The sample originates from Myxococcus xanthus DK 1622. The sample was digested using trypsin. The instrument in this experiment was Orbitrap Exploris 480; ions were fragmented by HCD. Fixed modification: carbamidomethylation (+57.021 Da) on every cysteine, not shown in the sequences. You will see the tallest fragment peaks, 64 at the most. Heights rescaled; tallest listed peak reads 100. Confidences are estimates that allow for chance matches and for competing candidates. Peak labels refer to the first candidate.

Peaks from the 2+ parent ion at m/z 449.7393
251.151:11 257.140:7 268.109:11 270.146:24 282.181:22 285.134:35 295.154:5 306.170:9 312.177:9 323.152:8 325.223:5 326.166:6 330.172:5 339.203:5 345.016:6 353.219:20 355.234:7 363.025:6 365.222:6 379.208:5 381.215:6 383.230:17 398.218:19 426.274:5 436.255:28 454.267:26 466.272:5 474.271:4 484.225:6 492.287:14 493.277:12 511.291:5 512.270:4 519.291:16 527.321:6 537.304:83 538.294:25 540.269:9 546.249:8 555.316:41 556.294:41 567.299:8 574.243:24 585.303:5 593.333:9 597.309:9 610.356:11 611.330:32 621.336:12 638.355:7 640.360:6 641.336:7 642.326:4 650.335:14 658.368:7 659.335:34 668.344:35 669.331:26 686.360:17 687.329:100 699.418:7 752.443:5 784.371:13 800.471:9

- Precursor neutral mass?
  Take the m/z, subtract 1.00728, multiply what remains by 2, and you get 897.464 Da.

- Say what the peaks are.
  [(270.146, "b3 +TPA"), (383.230, "b4 +L"), (454.267, "b5 +A"), (555.316, "b6 +T"), (686.360, "b7 +M"), (365.222, "b4-H2O"), (436.255, "b5-H2O"), (537.304, "b6-H2O"), (668.344, "b7-H2O"), (355.234, "a4"), (426.274, "a5"), (527.321, "a6"), (282.181, "PAL internal"), (353.219, "PALA internal")]

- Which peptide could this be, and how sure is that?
  TPALATMPP - very likely, 90%

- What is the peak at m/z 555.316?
  Identity of m/z 555.316: b6 - the first 6 residues (TPALAT), charge 1+.

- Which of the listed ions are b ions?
  b3, b4, b5, b6 and b7.

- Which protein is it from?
  Uncharacterized protein (MXAN_2454, Q1D9J9), residues 86 to 94.

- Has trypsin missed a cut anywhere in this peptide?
  Zero.